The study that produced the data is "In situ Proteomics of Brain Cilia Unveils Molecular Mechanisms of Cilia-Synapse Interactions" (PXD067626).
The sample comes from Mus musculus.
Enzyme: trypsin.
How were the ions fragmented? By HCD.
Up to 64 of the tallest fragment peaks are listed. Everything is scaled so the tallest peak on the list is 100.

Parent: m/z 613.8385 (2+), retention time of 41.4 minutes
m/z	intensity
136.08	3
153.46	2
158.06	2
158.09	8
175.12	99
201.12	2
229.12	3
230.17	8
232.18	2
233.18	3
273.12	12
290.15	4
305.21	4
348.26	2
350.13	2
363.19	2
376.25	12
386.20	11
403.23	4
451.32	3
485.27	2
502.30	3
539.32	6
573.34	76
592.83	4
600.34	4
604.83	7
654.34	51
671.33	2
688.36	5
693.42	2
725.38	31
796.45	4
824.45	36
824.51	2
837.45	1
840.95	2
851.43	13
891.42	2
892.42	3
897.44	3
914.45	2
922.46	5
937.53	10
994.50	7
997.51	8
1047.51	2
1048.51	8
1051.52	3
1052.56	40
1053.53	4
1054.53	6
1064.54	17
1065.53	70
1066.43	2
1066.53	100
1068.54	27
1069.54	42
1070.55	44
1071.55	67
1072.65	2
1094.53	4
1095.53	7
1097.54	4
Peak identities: y1 175.12; y2 290.15; y3 403.23; y4 502.30; y5 573.34; y6 688.36; y7 851.43; b1 376.25; b2 539.32; b3 654.34; b4 725.38; b5 824.45; b6 937.53; b7 1052.56; y1-NH3 158.09; y2-NH3 273.12; y3-NH3 386.20; y4-NH3 485.27; y6-NH3 671.33; a1 348.26; a5 796.45; prec-H2O²⁺ 604.83; int. LD-CO 201.12; int. LD 229.12; int. YDA 350.13; immonium Y 136.08; whole tag 305.21
Best match: (tmtpro)-AYDAVLDR (near certain, 99%)
Modified residues: a TMTpro tag on the N-terminus
Precursor mass error: -0.2 ppm
Matched intensity: 49%
Species: Mus musculus
Termini: one end was not made by the enzyme